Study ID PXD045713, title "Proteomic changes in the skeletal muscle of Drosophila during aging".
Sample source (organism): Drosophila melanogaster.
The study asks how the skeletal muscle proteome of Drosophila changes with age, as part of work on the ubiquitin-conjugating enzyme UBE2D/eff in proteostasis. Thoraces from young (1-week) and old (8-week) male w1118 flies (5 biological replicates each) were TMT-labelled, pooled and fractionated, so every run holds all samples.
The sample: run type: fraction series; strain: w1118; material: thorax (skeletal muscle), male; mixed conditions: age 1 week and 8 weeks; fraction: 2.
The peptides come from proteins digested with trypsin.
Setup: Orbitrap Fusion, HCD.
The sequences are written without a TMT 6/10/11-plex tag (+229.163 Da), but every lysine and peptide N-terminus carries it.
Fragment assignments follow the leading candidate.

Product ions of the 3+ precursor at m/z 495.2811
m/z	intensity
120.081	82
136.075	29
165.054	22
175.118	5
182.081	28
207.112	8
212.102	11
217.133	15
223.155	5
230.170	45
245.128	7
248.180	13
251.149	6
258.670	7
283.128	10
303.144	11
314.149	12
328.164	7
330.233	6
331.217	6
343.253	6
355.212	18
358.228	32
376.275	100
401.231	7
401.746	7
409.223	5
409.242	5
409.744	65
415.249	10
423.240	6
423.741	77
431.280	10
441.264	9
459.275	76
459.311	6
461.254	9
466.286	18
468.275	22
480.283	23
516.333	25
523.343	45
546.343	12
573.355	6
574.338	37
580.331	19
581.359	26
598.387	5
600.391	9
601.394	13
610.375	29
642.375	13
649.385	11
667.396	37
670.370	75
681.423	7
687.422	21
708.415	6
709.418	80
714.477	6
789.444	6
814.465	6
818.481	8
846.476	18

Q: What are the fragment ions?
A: 120.081: imm(F) | 230.170: whole tag | 330.233: a1 | 358.228: b1 | 376.275: y1 | 431.280: a2 | 441.264: b2-H2O | 459.275: b2 | 523.343: y2 | 610.375: y3 | 642.375: a4 | 649.385: y4-H2O | 667.396: y4 | 670.370: b4 | 814.465: y5

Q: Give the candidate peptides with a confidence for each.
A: QTPNFGSFK (confidence 0.99)

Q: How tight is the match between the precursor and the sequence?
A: Calculated m/z 495.2818 implies an error of -1.5 ppm.

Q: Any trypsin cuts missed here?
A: Count: 0.

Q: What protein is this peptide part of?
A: Aminopeptidase (CG11955, Q95SR0), residues 670 to 678.